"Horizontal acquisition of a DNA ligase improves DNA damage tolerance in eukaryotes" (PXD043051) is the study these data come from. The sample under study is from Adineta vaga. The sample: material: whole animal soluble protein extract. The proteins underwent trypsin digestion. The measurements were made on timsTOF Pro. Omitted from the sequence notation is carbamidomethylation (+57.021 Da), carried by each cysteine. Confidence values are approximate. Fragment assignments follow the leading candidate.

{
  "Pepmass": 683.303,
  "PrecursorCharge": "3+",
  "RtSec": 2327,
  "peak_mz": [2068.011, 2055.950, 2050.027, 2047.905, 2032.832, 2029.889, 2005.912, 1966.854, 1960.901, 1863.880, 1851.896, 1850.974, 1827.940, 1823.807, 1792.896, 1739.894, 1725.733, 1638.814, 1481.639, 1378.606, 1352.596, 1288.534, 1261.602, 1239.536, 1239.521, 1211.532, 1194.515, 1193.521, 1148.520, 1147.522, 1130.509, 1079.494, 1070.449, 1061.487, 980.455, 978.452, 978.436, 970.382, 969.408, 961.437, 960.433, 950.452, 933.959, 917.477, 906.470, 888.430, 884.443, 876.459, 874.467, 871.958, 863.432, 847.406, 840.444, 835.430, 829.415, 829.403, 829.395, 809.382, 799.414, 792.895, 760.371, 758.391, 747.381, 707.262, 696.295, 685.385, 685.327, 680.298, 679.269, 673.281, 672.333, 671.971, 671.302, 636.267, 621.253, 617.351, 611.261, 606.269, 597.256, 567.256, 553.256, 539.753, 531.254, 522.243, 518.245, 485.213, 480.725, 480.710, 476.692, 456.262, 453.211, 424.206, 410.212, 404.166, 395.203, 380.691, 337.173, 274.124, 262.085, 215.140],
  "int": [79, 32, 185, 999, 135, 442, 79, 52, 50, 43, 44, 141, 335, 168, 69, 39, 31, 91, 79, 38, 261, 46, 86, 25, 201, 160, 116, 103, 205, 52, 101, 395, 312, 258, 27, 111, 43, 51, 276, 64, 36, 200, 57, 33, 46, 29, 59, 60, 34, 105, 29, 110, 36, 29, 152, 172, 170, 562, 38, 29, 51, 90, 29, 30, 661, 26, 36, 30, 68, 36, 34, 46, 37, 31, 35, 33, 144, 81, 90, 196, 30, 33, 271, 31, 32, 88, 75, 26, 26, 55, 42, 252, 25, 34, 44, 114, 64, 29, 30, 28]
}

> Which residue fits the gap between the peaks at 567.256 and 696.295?
They sit 129.039 apart, and that matches glutamate (E) (residue mass 129.043).

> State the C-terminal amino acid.
Arginine [R].

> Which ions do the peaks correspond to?
precursor 2047.905, y5 696.295, y6 809.382, b10 1079.494, y8 1070.449, y7 969.408, b10-18^2+ 531.254, b12 1352.596, b10-18 1061.487, b8^2+ 424.206, b11 1239.521, a9 950.452, y4 567.256, b8-18 829.395, y15 1823.807, a11 1211.532, b11-18^2+ 611.261, b7^2+ 380.691, b9 978.452, b8 847.406, y7^2+ 485.213, b13 1481.639, b9-18^2+ 480.725, y5-17 679.269, b7 760.371, y16 1960.901, y10 1288.534, b4 395.203, y3 453.211, b9-18 960.433, y10-17^2+ 636.267, int TC 262.085, int CI 274.124, y7-17^2+ 476.692

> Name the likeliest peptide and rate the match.
#1 SHVAHLDSMTCIENYDR (confidence 99%)

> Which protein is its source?
DUF2252 domain-containing protein (EDS130_LOCUS22417, A0A814SFI7, Adineta ricciae), residues 213 to 229; it is shared, with other genes numbering 1.

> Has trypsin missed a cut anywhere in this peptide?
No site was missed.